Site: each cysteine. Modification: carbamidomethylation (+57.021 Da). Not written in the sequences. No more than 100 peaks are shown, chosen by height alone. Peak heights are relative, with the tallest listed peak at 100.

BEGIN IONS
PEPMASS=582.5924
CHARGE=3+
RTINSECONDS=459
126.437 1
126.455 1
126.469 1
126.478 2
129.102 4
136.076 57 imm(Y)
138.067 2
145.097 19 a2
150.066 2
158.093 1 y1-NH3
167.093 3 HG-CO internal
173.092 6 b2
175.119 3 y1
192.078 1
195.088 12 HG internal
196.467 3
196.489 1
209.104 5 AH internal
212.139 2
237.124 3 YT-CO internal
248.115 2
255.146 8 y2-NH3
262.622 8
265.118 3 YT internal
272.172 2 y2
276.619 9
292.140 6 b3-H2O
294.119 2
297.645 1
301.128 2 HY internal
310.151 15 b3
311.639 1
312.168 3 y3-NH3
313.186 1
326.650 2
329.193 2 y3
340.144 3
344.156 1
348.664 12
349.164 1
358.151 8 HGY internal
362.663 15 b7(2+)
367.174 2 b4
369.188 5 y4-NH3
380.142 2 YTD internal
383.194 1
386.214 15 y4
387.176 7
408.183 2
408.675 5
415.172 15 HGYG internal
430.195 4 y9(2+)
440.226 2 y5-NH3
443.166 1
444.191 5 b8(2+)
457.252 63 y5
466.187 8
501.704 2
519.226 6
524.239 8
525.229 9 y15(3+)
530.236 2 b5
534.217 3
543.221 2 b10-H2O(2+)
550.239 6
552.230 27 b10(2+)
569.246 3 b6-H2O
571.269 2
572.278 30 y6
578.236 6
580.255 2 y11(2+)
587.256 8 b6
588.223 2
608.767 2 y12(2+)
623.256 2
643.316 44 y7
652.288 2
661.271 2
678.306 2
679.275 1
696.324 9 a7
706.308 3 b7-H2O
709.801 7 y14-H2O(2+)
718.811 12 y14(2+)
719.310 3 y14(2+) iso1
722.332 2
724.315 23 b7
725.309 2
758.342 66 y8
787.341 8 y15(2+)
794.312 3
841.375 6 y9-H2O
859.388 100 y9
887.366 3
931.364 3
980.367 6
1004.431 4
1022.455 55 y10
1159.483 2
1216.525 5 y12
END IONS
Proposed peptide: TAHGYGHYTDADAGGPR 99%
Mods: none | Elemental formula: C74H104N24O26 | Monoisotopic mass: 1744.7554 Da | Mass error: +0.0 ppm | Share of listed intensity explained: 82% | Bond coverage: 15 of 16 | Protein match: non-specific serine/threonine protein kinase (SMACR_05373, A0A8S8ZJI9) | Location: 899-915

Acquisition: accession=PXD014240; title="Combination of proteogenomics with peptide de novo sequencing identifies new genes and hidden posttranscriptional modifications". Organism of origin: Sordaria macrospora. The sample: strain: R19027 (wild type); genotype: wild type; genome: PRJNA391581; material: mycelium; time: 7 days; medium: BMM liquid medium; method: trypsin digestion, pH 8. Protease: trypsin.